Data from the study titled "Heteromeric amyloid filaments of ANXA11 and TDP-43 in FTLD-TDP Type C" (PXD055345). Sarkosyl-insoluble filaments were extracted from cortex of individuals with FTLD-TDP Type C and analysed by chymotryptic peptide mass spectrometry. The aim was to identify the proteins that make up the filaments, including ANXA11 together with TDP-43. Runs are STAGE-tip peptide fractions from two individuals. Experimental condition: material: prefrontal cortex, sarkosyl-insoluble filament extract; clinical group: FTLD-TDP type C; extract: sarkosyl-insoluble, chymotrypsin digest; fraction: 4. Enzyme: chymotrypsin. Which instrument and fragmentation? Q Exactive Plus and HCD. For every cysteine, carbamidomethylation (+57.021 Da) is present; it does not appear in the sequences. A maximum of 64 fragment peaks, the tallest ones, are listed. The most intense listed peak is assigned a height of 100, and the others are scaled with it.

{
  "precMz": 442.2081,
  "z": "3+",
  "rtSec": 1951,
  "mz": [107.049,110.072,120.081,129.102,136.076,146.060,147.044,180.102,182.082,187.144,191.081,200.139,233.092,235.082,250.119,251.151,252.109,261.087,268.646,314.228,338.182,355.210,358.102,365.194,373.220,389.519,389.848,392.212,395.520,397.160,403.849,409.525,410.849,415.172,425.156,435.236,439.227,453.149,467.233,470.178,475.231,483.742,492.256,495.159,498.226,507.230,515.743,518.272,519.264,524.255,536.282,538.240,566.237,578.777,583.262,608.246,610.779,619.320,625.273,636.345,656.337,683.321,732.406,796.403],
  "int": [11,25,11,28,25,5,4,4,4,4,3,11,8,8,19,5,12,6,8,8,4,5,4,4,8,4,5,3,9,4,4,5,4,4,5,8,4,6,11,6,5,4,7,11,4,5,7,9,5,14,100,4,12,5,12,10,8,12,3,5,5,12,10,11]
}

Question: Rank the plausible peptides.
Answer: NYNHLM[Oxidation]PTRY
Match confidence: 99%

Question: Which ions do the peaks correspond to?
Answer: 536.282 y4; 136.076 imm(Y); 110.072 imm(H); 250.119 a2; 524.255 y8^2; 619.320 y5-CH4SO; 683.321 y5; 252.109 NH internal; 467.233 y7^2; 796.403 y6; 732.406 y6-CH4SO; 518.272 y4-H2O; 435.236 y7-CH4SO^2; 268.646 y4^2; 515.743 y8-NH3^2; 492.256 y8-CH4SO^2; 261.087 b2-NH3; 519.264 y4-NH3; 251.151 HL internal; 355.210 PTR internal; 182.082 y1; 415.172 YNH internal; 439.227 y3; 365.194 NHL internal; 338.182 y2; 625.273 b5-NH3

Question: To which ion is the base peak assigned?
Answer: The signal at m/z 536.282 corresponds to y4, namely the last 4 residues (PTRY), charge 1+.